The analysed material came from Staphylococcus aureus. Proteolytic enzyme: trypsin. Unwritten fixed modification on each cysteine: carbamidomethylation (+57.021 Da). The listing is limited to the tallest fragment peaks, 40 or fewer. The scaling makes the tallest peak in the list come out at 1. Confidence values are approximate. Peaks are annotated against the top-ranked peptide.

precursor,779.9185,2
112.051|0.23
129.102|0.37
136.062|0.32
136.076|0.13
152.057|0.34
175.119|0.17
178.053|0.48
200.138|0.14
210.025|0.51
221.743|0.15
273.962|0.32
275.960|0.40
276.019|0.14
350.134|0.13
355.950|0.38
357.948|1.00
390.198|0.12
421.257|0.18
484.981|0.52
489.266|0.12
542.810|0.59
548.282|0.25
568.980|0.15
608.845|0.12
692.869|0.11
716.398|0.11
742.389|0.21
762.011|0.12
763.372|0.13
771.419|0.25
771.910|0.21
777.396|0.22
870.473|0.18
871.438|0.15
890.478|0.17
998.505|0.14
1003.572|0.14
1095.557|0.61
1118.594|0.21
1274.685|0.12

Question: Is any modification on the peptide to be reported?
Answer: The answer is no.

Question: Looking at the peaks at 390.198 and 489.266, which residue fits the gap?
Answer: Delta = 99.068; match: valine (V) (residue mass 99.068).

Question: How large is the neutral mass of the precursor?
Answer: The neutral mass is 1557.822 Da, from (m/z − 1.00728) × 2.

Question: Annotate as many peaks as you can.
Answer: y3 +NEK = 390.198; y4 +V = 489.266; y6 +CK = 777.396; y7 +L = 890.478; y8 +I = 1003.572; y9 +D = 1118.594; y11 +GV = 1274.685; y12-H2O++ = 692.869; a2 = 129.102; precursor-NH3++ = 771.419

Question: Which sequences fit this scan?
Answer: VGQGVDILCKVNEK [near certain, 99%]
Looks chimeric with: YGENPQQSAYFVR (2+, m/z 779.87): y1 = 175.119; b3 = 350.134; y3 = 421.257; y6 = 742.389; y8 = 998.505; y9 = 1095.557